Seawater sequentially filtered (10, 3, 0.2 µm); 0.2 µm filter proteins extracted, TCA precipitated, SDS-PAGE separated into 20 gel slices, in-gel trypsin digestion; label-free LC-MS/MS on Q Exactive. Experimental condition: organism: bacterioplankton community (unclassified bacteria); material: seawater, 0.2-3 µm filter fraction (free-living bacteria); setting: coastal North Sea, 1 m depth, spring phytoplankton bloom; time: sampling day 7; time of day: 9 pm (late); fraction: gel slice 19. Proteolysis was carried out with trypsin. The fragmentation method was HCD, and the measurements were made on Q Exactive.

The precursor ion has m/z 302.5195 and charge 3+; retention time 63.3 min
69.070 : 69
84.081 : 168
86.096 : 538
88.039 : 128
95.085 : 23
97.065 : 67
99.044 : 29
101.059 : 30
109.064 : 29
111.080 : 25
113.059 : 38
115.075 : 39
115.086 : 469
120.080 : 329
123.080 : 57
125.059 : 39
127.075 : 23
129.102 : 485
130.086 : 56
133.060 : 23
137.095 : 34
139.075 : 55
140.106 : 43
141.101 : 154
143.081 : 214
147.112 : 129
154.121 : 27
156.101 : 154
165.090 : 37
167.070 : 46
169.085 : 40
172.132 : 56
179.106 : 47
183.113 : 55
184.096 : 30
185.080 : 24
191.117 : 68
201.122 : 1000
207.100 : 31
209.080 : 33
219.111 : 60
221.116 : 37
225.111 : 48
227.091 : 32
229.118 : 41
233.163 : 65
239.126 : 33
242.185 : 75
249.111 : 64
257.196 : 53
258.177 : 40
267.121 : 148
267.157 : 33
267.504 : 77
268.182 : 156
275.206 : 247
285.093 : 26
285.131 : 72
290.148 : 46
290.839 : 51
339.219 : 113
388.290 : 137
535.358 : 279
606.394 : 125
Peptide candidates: {"DIAAFIKK": 0.99}
Mods: none | Molecular formula: C43H72N10O11 | Calculated mass: 904.5382 Da | Share of listed intensity explained: 71% | Precursor neutral mass: 904.537 Da | Order taken from the database: D1-I2
Assigned peaks: immonium K-NH3 84.081; immonium L/I 86.096; a1 88.039; int(AA-CO) 115.086; immonium F 120.080; y1-H2O 129.102; y1-NH3 130.086; int(AA) 143.081; y1 147.112; int(AF-CO) 191.117; a2 201.122; int(AF) 219.111; b2 229.118; int(IK) 242.185; y2-H2O 257.196; y2-NH3 258.177; y4^2+ 268.182; y2 275.206; int(AAF) 290.148; y6^2+ 339.219; y3 388.290; y4 535.358; y5 606.394